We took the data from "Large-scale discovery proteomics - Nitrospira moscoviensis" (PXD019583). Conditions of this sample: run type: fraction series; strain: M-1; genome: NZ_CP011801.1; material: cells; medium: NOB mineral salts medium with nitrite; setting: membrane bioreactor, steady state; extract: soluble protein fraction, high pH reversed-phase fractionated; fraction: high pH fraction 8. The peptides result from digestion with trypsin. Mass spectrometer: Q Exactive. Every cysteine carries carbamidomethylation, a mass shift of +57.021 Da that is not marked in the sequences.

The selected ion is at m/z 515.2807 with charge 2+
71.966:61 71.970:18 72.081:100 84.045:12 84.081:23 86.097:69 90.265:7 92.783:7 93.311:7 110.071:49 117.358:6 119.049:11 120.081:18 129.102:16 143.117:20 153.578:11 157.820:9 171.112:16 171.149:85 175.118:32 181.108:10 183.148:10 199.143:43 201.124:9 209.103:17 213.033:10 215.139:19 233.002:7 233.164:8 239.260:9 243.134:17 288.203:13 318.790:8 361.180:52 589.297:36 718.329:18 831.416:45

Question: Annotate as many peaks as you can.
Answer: 72.081 is imm. V, 171.149 is a2, 86.097 is imm. L/I, 361.180 is y3, 831.416 is y7, 199.143 is b2, 589.297 is y5, 175.118 is y1, 215.139 is internal LE-CO, 718.329 is y6, 243.134 is internal LE, 84.045 is imm. E-H2O

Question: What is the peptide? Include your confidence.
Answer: VVLELDGER
Probability correct: 0.99

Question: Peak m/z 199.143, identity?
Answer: The signal at m/z 199.143 is annotated b2: the first 2 residues (VV), charge 1+.

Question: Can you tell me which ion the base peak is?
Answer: The signal at m/z 72.081 is annotated imm. V: the immonium ion of valine.